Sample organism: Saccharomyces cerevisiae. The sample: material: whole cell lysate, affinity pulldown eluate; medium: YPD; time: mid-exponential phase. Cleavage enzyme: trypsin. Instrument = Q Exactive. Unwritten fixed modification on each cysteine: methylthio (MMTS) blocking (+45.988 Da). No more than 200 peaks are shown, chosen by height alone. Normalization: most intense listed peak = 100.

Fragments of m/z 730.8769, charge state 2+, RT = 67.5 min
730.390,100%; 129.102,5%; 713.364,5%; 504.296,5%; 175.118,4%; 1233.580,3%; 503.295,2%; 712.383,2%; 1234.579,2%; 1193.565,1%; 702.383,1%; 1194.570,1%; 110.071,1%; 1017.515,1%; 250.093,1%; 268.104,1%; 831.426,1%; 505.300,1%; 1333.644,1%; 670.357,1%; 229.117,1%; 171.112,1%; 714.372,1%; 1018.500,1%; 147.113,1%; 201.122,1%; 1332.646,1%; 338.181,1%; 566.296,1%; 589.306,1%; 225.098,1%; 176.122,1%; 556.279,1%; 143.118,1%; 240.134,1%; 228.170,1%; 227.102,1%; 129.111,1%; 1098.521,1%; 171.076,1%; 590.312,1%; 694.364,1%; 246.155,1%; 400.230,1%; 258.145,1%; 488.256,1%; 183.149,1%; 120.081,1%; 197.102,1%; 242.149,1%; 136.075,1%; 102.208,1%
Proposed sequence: KVSEWELTNQAR
Confidence in the match: almost certain, 99%
PTMs: none
Formula: C63H101N19O21
Share of listed intensity explained: 10%
Backbone bonds with an ion: 9 of 11
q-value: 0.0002
From protein: Intermembrane lipid transfer protein VPS13 (VPS13, Q07878)
Position in protein: 113-124
Observed mass: 1459.739 Da
Stretches of unproven order: S3-E4, N9-Q10
Annotation: 175.12 y1; 176.12 y1 isotope; 228.17 b2; 246.16 y2; 488.26 y4; 589.31 y5; 590.31 y5 isotope; 702.38 y6; 831.43 y7; 1017.52 y8; 1233.58 y10; 1234.58 y10 isotope; 1332.65 y11